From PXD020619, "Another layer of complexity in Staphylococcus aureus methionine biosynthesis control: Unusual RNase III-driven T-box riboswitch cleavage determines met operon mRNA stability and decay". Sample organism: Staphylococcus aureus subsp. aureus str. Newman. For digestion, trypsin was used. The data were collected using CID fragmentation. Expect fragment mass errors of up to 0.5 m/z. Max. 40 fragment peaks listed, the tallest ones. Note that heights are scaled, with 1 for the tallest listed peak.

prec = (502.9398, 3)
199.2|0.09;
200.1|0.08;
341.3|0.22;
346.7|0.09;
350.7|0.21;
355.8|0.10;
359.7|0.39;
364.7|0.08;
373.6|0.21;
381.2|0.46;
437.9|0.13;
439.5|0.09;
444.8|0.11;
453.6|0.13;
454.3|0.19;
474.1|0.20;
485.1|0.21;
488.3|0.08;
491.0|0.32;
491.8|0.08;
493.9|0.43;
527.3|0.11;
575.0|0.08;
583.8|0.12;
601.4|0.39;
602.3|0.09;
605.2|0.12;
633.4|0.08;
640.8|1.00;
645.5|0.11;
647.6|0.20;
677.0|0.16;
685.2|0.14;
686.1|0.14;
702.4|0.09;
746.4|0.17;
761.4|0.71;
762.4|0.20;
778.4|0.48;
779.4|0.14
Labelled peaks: 341.3 = y3 +GEK[+8.0142]; 454.3 = y4 +I; 601.4 = y5 +F; 761.4 = y6 +C[+57.0215]; 381.2 = y6(2+); 437.9 = y7(2+) +I; 686.1 = y12(2+); 633.4 = b6; 746.4 = b7 +I; 453.6 = b8(2+) +C[+57.0215]; 527.3 = b9(2+) +F; 583.8 = b10(2+) +I; 364.7 = b7-H2O(2+); 444.8 = b8-H2O(2+); 575.0 = b10-H2O(2+); 677.0 = b12(2+) or y12-H2O(2+); 602.3 = y5 isotope; 762.4 = y6 isotope
Best match: K[+8.0142]K[+8.0142]DSTGIC[+57.0215]FIGEK[+8.0142]
Probability correct: 99%
Also possible: none
Modifications: a heavy SILAC label on K1, a heavy SILAC label on K2, carbamidomethylation on C8 and a heavy SILAC label on K13; Elemental formula: C46[13C]18H107N11[15N]6O21S; Calculated mass: 1505.7974 Da; Precursor error: +0.1 ppm; Cleavages seen: 6 of 12; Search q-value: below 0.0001; Protein: tRNA-specific 2-thiouridylase MnmA (mnmA, A6QHG3); Protein positions: 192-204; Organism: Staphylococcus aureus; Order taken from the database: K2-G6, G11-K13